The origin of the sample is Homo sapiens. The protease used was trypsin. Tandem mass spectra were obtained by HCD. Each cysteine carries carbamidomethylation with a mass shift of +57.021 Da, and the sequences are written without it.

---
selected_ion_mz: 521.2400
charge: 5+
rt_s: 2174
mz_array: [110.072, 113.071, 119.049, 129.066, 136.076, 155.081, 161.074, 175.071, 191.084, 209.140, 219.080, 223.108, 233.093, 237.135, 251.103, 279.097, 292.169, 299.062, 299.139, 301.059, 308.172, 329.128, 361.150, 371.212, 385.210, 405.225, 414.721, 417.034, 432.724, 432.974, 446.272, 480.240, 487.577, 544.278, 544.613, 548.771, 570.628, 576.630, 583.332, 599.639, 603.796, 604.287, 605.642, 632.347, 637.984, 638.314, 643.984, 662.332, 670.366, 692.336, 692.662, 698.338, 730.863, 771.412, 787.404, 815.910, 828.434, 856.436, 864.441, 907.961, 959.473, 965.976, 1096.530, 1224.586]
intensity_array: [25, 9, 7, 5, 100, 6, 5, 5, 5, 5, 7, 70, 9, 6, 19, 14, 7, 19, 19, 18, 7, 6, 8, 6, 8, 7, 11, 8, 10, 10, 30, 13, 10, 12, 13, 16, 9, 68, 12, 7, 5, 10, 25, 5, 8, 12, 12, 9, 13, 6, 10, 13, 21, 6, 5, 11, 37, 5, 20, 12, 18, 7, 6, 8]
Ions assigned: 110.072 [Imm-H], 129.066 [b2], 136.076 [Imm-Y], 155.081 [internal PG], 191.084 [internal MS-CO], 209.140 [internal HV-CO], 219.080 [internal MS], 223.108 [internal SY-CO], 233.093 [internal SY-H2O], 237.135 [internal HV], 251.103 [internal SY], 279.097 [internal YN[Deamidated]], 292.169 [y5^2+], 308.172 [internal GLH], 329.128 [b4-H2O], 405.225 [internal PGLH], 414.721 [y8^2+], 446.272 [y4], 480.240 [y9^2+], 487.577 [y13^3+], 544.278 [y15^3+], 544.613 [y15^3+ isotope], 548.771 [y10^2+], 576.630 [y16^3+], 583.332 [y5], 603.796 [y11-H2O^2+], 604.287 [y11-NH3^2+], 605.642 [y17^3+], 632.347 [internal PGLHVQ], 643.984 [y18^3+], 662.332 [y12^2+], 670.366 [y6], 698.338 [y19^3+], 730.863 [y13^2+], 771.412 [y7], 787.404 [y14^2+], 815.910 [y15^2+], 828.434 [y8], 864.441 [y16^2+], 907.961 [y17^2+], 959.473 [y9], 1096.530 [y10], 1224.586 [y11]
Proposed peptide: AGMSYYN[Deamidated]SPGLHVQHMGTSHGITR [0.70] or AGMSYYNSPGLHVQHMGTSHGITR with an M+1 precursor [0.20]
The extra dalton could be deamidation or an isotope peak.